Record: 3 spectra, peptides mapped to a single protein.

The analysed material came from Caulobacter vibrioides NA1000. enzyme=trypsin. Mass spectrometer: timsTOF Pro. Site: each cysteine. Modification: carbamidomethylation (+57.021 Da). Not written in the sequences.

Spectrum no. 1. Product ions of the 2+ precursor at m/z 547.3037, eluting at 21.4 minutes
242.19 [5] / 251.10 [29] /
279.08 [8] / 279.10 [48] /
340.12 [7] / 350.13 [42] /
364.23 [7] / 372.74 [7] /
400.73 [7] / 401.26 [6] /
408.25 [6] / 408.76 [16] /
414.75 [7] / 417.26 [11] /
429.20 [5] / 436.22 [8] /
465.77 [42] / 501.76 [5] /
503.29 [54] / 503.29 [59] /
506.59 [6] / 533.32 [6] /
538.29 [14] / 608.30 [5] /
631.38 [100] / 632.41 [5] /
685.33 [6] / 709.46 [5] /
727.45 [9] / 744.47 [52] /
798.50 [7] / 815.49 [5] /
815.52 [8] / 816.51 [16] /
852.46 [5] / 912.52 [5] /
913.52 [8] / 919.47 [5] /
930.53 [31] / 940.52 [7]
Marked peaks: {"y4": 503.29, "y5 +K": 631.38, "y6 +L": 744.47, "y6++": 372.74, "y7 +A": 815.52, "y7++": 408.25, "y8 +D": 930.53, "y8++": 465.77, "b2 +YD": 279.10, "b3 +A": 350.13, "y6-NH3": 727.45, "y6-NH3++": 364.23, "y8-H2O": 912.52, "y8-NH3": 913.52, "a2": 251.10, "prec-H2O++": 538.29, "int LK": 242.19}
Candidates, best first:
1) YDALKSQLR: high, 99%

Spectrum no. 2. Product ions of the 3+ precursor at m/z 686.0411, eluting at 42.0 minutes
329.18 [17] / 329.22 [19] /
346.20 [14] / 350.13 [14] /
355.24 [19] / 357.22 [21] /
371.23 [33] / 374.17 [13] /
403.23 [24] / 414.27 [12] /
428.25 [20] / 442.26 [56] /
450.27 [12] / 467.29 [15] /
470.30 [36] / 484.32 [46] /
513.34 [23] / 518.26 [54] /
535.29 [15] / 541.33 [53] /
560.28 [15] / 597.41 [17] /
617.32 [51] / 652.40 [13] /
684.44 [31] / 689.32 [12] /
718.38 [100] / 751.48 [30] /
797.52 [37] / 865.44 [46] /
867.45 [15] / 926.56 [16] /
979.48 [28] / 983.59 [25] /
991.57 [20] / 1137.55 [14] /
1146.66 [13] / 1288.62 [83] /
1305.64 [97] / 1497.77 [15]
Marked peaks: {"y3 +QAK": 346.20, "y4 +G": 403.23, "y5 +D": 518.26, "y6 +V": 617.32, "y7 +T": 718.38, "y8 +F": 865.44, "y9 +N": 979.48, "y11 +AS": 1137.55, "y13 +PA": 1305.64, "b4": 357.22, "b5 +L": 470.30, "b6 +A": 541.33, "b8 +PI": 751.48, "y3-NH3": 329.18, "y11-H2O++": 560.28, "y13-NH3": 1288.62, "y15-H2O": 1497.77, "a6": 513.34, "int SGLL": 371.23, "int PIPAA": 450.27}
Candidates, best first:
1) VSGLLAPIPAASNFTVDGQAK: high, 99%

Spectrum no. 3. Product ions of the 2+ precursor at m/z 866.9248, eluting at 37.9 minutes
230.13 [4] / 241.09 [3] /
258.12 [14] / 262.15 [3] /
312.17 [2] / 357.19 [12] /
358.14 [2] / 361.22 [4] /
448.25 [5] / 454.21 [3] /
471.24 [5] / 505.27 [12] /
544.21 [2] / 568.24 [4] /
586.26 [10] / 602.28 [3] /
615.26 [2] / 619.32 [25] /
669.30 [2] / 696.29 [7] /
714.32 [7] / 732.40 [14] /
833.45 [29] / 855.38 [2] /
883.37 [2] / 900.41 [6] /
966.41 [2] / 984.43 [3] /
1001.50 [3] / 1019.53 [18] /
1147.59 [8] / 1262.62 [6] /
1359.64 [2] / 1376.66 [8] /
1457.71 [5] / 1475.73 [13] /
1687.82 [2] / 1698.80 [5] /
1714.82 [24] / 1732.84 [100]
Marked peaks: {"y2 +SR": 262.15, "y3 +V": 361.22, "y4 +S": 448.25, "y5 +G": 505.27, "y6 +N": 619.32, "y7 +L": 732.40, "y8 +T": 833.45, "y9 +W": 1019.53, "y10 +Q": 1147.59, "y11 +D": 1262.62, "y12 +N": 1376.66, "y13 +V": 1475.73, "b2 +WA": 258.12, "b3 +V": 357.19, "b4 +N": 471.24, "b5 +D": 586.26, "b6 +Q": 714.32, "b7 +W": 900.41, "y6-NH3": 602.28, "y12-NH3": 1359.64, "y13-H2O": 1457.71, "b4-NH3": 454.21, "b7-NH3": 883.37, "b8-NH3": 984.43, "a2": 230.13, "prec": 1732.84, "int NDQ": 358.14, "int NDQW": 544.21}
Candidates, best first:
1) WAVNDQWTLNGSVSR: high, 99%

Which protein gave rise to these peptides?
Long-chain fatty acid transport protein (CCNA_02179, A0A0H3CA13).

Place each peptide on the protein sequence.
YDALKSQLR (154-162), VSGLLAPIPAASNFTVDGQAK (252-272), WAVNDQWTLNGSVSR (285-299).

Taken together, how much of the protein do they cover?
The peptides include 45 of the 432 residues of the protein (10%).